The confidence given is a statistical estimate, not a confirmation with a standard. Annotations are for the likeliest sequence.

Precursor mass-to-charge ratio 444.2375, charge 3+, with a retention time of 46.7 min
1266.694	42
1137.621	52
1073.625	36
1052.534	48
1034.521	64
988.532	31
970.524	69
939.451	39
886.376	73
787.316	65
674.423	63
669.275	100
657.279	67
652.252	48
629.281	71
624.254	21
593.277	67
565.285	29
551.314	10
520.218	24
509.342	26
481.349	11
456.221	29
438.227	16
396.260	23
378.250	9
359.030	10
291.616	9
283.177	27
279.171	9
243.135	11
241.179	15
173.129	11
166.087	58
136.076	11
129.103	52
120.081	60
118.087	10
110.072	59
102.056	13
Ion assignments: {"102.056": "imm. E", "110.072": "imm. H", "120.081": "imm. F", "166.087": "y1", "279.171": "y2", "283.177": "internal-PGK", "396.260": "internal-PGKL", "456.221": "b4-CH4SO", "520.218": "b4", "593.277": "b5-CH4SO", "629.281": "a5", "657.279": "b5", "674.423": "y6", "939.451": "b8", "988.532": "b9-CH4SO", "1034.521": "b9-H2O", "1052.534": "b9"}
Plausible peptides:
- RSM[+15.9949]EHPGKLLF (confidence 99%)
Molecular formula: C59H95N17O16S
Mass error: +3.2 ppm
Share of listed intensity explained: 50%
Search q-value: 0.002
Protein match: Estrogen receptor (ESR1, P03372)
Neutral mass: 1329.691 Da
Stretches of unproven order: R1-E4, P6-K8

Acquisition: Organism: Homo sapiens. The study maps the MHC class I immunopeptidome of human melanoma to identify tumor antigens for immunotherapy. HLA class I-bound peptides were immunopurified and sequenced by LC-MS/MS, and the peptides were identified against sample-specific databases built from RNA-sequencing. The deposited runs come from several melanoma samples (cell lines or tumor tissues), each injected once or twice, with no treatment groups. Conditions of this sample: extract: MHC class I immunoprecipitated peptides. Which protease was used? None; the peptides were measured undigested. Spectra from orbitrap.